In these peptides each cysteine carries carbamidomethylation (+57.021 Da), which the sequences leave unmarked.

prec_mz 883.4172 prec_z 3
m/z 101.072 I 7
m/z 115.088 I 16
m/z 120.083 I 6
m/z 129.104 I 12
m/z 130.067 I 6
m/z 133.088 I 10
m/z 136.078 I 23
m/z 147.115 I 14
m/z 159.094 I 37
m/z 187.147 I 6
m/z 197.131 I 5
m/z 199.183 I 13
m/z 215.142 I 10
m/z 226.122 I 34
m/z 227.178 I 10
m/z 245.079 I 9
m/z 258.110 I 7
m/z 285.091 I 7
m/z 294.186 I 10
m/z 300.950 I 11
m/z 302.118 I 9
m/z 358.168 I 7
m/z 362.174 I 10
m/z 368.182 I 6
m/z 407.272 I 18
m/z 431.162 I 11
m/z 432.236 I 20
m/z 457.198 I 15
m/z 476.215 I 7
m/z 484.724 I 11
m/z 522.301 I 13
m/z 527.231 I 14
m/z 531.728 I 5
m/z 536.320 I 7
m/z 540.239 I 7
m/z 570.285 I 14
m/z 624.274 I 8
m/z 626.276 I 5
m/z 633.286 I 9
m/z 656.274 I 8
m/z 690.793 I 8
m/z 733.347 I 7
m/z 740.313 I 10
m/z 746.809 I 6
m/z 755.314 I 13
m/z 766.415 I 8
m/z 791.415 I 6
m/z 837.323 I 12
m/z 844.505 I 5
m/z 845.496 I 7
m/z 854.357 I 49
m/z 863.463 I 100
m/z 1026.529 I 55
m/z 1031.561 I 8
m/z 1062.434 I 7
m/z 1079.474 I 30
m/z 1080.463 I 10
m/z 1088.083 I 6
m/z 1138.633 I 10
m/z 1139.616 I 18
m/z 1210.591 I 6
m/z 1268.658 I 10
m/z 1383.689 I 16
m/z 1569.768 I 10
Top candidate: VMHEENNPQWDELYPTEEIFK
Conf.: confident
Alternative assignments: -
Calculated monoisotopic mass: 2647.1901 Da
Matched intensity: 76%
Cleavages seen: 16 of 20
Taxon: Brochothrix thermosphacta
Precursor neutral mass: 2647.230 Da
Order not shown by the fragments: V1-H3, T16-E17
Fragment assignments:
y1 147.115
y2 294.186
y3 407.272
y4 536.320
y6 766.415
y7 863.463
y7^2+ 432.236
y8 1026.529
y9 1139.616
y10 1268.658
y11 1383.689
y12 1569.768
b3 368.182
b5 626.276
b6 740.313
b7 854.357
b8^2+ 476.215
b9 1079.474
b9^2+ 540.239
b10^2+ 633.286
b11^2+ 690.793
b12^2+ 755.314
y1-18 129.104
b9-17^2+ 531.728
b10-18^2+ 624.274
b12-17^2+ 746.809
internal-PQ 226.122
internal-DE 245.079
internal-WD 302.118
internal-DEL 358.168
internal-YPT 362.174
internal-WDE 431.162
internal-PTEE 457.198
internal-PQWD 527.231
internal-PTEEI 570.285
internal-PQWDE 656.274
immonium Q 101.072
immonium F 120.083
immonium Y 136.078
immonium W 159.094

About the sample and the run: Sample conditions: material: bacterial cells; medium: meat simulation medium; time: exponential growth phase. Enzymatic digestion was performed using trypsin. Instrument used: Q Exactive HF-X. Fragmentation used: HCD.